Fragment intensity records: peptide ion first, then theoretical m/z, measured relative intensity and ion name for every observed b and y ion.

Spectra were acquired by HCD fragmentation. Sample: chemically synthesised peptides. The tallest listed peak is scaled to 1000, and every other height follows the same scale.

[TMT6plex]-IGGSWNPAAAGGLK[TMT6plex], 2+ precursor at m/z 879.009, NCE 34
<peaks>
343.254 / 570 [b1]
376.276 / 660 [y1]
400.276 / 190 [b2]
457.297 / 180 [b3]
489.360 / 140 [y2]
544.329 / 360 [b4]
546.381 / 210 [y3]
603.403 / 610 [y4]
674.440 / 520 [y5]
730.409 / 310 [b5]
745.477 / 380 [y6]
844.451 / 1000 [b6]
913.567 / 970 [y8]
941.504 / 50 [b7]
1012.541 / 170 [b8]
1027.610 / 200 [y9]
1083.578 / 190 [b9]
1154.616 / 130 [b10]
1211.637 / 30 [b11]
1213.689 / 50 [y10]
1268.658 / 40 [b12]
1300.721 / 10 [y11]
1357.743 / 20 [y12]
1381.743 / 30 [b13]
1414.764 / 100 [y13]
</peaks>

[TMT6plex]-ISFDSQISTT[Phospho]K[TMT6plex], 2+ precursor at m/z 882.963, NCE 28
<peaks>
343.254 / 380 [b1]
376.276 / 1000 [y1]
430.286 / 130 [b2]
577.355 / 60 [b3]
692.382 / 520 [b4]
745.369 / 80 [y4]
779.414 / 570 [b5]
907.472 / 120 [b6]
1020.556 / 190 [b7]
1073.544 / 130 [y7]
1107.588 / 70 [b8]
1422.672 / 80 [y10]
</peaks>

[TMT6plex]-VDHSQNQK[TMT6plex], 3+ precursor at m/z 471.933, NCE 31
<peaks>
291.166 / 690 [b3^2]
334.682 / 320 [b4^2]
376.276 / 580 [y1]
398.711 / 220 [b5^2]
444.266 / 650 [b2]
455.733 / 370 [b6^2]
504.334 / 550 [y2]
581.324 / 600 [b3]
618.377 / 1000 [y3]
668.357 / 320 [b4]
746.436 / 80 [y4]
</peaks>

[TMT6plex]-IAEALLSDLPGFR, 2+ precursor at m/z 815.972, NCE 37
<peaks>
175.119 / 150 [y1]
322.187 / 20 [y2]
343.254 / 290 [b1]
379.209 / 10 [y3]
414.291 / 160 [b2]
476.262 / 200 [y4]
543.334 / 260 [b3]
589.346 / 1000 [y5]
614.371 / 270 [b4]
704.373 / 30 [y6]
727.455 / 280 [b5]
791.405 / 70 [y7]
840.539 / 120 [b6]
904.489 / 70 [y8]
927.571 / 40 [b7]
1017.573 / 60 [y9]
1042.598 / 400 [b8]
1088.610 / 110 [y10]
1155.682 / 60 [b9]
1217.652 / 70 [y11]
1288.690 / 210 [y12]
</peaks>

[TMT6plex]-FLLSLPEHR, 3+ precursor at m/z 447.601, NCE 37
<peaks>
156.593 / 10 [y2^2]
175.119 / 320 [y1]
269.640 / 320 [y4^2]
312.178 / 590 [y2]
377.239 / 450 [b1]
441.220 / 220 [y3]
490.323 / 810 [b2]
538.273 / 1000 [y4]
603.407 / 570 [b3]
651.357 / 50 [y5]
690.439 / 550 [b4]
738.389 / 100 [y6]
803.523 / 20 [b5]
</peaks>

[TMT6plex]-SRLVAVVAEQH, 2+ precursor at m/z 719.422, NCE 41
<peaks>
156.077 / 1000 [y1]
284.135 / 20 [y2]
378.750 / 90 [b5^2]
428.284 / 210 [b6^2]
473.303 / 50 [b2]
477.819 / 230 [b7^2]
484.215 / 20 [y4]
513.337 / 160 [b8^2]
577.858 / 90 [b9^2]
641.888 / 20 [b10^2]
685.456 / 40 [b4]
756.493 / 60 [b5]
855.561 / 130 [b6]
954.630 / 100 [b7]
1025.667 / 80 [b8]
1154.709 / 180 [b9]
1282.768 / 40 [b10]
</peaks>

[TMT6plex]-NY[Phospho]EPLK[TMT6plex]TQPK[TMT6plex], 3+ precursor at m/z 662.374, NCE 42
<peaks>
344.213 / 230 [b1]
376.276 / 210 [y1]
473.328 / 1000 [y2]
530.350 / 110 [y5^2]
586.892 / 20 [y6^2]
587.243 / 140 [b2]
601.387 / 80 [y3]
635.418 / 270 [y7^2]
642.344 / 130 [b6^2]
692.868 / 20 [b7^2]
699.940 / 30 [y8^2]
702.435 / 170 [y4]
716.285 / 320 [b3]
756.897 / 70 [b8^2]
813.338 / 40 [b4]
821.455 / 20 [y9^2]
926.422 / 90 [b5]
1059.693 / 10 [y5]
1269.829 / 30 [y7]
</peaks>

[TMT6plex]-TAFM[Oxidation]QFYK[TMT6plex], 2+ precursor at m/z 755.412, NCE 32
<peaks>
331.218 / 810 [b1]
376.276 / 930 [y1]
402.255 / 1000 [b2]
539.339 / 780 [y2]
549.323 / 820 [b3]
686.407 / 730 [y3]
696.359 / 160 [b4]
814.466 / 510 [y4]
824.417 / 160 [b5]
961.501 / 110 [y5]
971.486 / 160 [b6]
1108.570 / 110 [y6]
1134.549 / 110 [b7]
1179.607 / 140 [y7]
</peaks>

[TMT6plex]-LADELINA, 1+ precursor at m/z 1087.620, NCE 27
<peaks>
343.254 / 140 [b1]
414.291 / 150 [b2]
529.318 / 490 [b3]
658.361 / 440 [b4]
745.373 / 10 [y7]
771.445 / 870 [b5]
884.529 / 1000 [b6]
998.572 / 380 [b7]
</peaks>

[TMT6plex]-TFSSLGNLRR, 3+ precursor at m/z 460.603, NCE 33
<peaks>
175.119 / 1000 [y1]
222.656 / 80 [y3^2]
279.677 / 80 [y4^2]
308.188 / 210 [y5^2]
331.220 / 230 [y2]
364.730 / 160 [y6^2]
408.246 / 110 [y7^2]
451.762 / 150 [y8^2]
478.286 / 280 [b2]
558.347 / 90 [y4]
565.318 / 340 [b3]
603.346 / 620 [b9^2]
615.369 / 170 [y5]
652.350 / 920 [b4]
728.453 / 100 [y6]
765.434 / 90 [b5]
822.456 / 80 [b6]
936.499 / 50 [b7]
</peaks>

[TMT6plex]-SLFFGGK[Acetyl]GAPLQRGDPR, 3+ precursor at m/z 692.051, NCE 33
<peaks>
175.119 / 70 [y1]
272.172 / 1000 [y2]
317.202 / 20 [b1]
430.286 / 20 [b2]
577.355 / 20 [b3]
724.423 / 10 [b4]
901.991 / 680 [b15^2]
1136.630 / 10 [b9]
</peaks>

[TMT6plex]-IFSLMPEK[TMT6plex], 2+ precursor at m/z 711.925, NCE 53
<peaks>
343.254 / 1000 [b1]
376.276 / 410 [y1]
490.323 / 480 [b2]
505.318 / 90 [y2]
577.355 / 430 [b3]
602.371 / 190 [y3]
690.439 / 60 [b4]
733.412 / 30 [y4]
</peaks>

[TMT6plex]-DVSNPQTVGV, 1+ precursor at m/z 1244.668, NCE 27
<peaks>
345.197 / 70 [b1]
444.266 / 140 [b2]
531.298 / 120 [b3]
600.335 / 210 [y6]
645.341 / 940 [b4]
714.378 / 30 [y7]
742.393 / 60 [b5]
870.452 / 370 [b6]
971.500 / 520 [b7]
1070.568 / 1000 [b8]
1127.589 / 180 [b9]
</peaks>